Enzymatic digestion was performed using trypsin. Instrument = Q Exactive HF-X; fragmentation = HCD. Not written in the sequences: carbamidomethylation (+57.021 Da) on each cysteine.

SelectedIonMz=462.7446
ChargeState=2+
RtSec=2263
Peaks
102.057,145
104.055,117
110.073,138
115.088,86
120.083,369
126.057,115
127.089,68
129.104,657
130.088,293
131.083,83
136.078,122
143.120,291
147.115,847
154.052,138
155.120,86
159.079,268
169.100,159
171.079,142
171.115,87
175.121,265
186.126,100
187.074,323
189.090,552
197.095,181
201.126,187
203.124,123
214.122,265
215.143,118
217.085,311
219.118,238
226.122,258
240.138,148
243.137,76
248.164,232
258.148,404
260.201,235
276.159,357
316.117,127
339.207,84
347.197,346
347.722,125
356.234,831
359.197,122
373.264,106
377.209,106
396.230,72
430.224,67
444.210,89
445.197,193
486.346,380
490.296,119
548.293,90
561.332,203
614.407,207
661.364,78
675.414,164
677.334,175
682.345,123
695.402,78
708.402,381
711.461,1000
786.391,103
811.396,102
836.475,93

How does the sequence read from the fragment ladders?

At charge 2+, a precursor m/z of 462.7446 gives a neutral mass of 923.475 Da.

The y-ion series, read from the C-terminus, with a start of 19.018 (water plus a proton):
y1 147.115: +128.097 = K
y2 248.164: +101.049 = T
y3 377.209: +129.045 = E
y4 490.296: +113.087 = L/I
y5 561.332: +71.036 = A
y6 708.402: +147.070 = F
The last y ion falls 216.08 short of MH+, which corresponds to a gap consistent with D + T, or E + S

These steps get as far as [gap 216.08]FALETK, leaving the gaps open. Each L may be isoleucine.

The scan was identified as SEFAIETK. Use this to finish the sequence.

216.08 = SE (calculated 216.075)
Peptide mass: 923.460 Da (calculated).

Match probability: 99%
What each peak is: 147.115 (y1), 248.164 (y2), 377.209 (y3), 490.296 (y4), 561.332 (y5), 708.402 (y6), 217.085 (b2), 129.104 (y1-18), 130.088 (y1-17), 359.197 (y3-18), 189.090 (a2), 102.057 (imm. E), 120.083 (imm. F)